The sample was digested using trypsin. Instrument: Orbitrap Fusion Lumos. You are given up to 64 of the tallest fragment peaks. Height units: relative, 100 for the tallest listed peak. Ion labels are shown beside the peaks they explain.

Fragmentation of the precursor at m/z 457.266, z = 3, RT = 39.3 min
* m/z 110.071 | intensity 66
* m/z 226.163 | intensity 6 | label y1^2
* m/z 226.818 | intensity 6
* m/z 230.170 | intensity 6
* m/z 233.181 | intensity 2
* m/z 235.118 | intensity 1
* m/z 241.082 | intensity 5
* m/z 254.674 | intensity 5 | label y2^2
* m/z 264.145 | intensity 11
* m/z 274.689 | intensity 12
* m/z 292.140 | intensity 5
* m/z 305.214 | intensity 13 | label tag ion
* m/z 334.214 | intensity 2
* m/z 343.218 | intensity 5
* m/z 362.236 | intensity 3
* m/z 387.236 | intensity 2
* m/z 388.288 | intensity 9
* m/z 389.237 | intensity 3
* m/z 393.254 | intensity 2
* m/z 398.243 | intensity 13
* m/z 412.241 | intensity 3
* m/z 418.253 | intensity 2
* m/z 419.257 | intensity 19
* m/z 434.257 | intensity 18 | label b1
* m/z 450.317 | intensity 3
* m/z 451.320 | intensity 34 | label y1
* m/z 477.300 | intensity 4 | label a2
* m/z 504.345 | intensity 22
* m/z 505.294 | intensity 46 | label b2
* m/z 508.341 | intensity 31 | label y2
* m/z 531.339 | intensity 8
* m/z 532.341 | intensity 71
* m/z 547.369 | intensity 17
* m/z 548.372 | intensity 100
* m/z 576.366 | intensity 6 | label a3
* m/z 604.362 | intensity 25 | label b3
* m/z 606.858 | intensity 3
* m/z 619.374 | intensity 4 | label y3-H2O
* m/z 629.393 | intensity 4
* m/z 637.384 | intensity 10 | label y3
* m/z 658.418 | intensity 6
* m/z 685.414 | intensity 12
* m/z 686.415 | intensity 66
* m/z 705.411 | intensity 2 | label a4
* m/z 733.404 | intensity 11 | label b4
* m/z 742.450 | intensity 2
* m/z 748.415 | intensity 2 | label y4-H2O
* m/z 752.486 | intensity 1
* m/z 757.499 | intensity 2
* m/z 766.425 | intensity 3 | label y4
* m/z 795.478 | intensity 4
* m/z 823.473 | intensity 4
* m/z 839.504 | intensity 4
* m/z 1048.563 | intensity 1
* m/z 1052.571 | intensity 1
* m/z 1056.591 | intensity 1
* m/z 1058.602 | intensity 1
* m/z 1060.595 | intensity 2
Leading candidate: [TMTpro]-EAVEEGK[TMTpro] (99%)
Monoisotopic mass: 1368.7746 Da | Share of listed intensity explained: 30% | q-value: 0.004 | Order not shown by the fragments: none
Apparently also in the isolation window: [TMTpro]-GGLPGHPK[TMTpro] (3+, m/z 457.62): 419.257 (b2) | 532.341 (b3) | 548.372 (y2) | 629.393 (b4) | 686.415 (b5) | 742.450 (y4) | 823.473 (b6) | 839.504 (y5)